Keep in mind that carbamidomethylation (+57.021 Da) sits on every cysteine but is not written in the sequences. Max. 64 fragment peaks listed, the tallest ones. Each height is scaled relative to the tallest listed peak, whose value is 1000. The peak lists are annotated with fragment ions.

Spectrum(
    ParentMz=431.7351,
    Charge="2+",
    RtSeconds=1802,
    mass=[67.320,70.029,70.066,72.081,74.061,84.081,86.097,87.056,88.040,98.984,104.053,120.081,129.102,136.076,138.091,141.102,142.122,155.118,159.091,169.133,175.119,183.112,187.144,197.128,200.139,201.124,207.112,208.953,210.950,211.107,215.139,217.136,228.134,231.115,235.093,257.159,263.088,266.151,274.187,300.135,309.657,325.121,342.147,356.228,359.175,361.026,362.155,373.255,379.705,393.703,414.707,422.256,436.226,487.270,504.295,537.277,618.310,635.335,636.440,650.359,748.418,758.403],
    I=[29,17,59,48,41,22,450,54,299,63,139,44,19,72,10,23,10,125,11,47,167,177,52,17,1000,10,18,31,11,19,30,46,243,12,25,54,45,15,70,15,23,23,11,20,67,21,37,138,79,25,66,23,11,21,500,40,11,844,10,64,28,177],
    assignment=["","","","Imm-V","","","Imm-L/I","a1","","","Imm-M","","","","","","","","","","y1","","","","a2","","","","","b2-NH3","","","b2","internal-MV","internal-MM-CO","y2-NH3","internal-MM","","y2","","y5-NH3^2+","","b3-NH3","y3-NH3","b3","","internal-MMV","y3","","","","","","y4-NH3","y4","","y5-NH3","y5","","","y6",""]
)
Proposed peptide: NLMMVVR - 0.99
Calculated mass: 861.4565 Da
Error: -0.9 ppm
Share of listed intensity explained: 68%
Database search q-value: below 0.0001
Source protein: Clathrin heavy chain (NEZAVI_LOCUS4860, A0A9P0EG13)
Protein positions: 840-846
Precursor neutral mass: 861.456 Da
Order not shown by the fragments: none

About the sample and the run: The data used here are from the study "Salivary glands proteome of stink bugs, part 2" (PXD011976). organism=Nezara viridula. The sample: material: salivary glands; sex and stage: mature female; extract: soluble protein extract, trypsin digest. Cleavage enzyme: trypsin. Measured on Q Exactive Plus.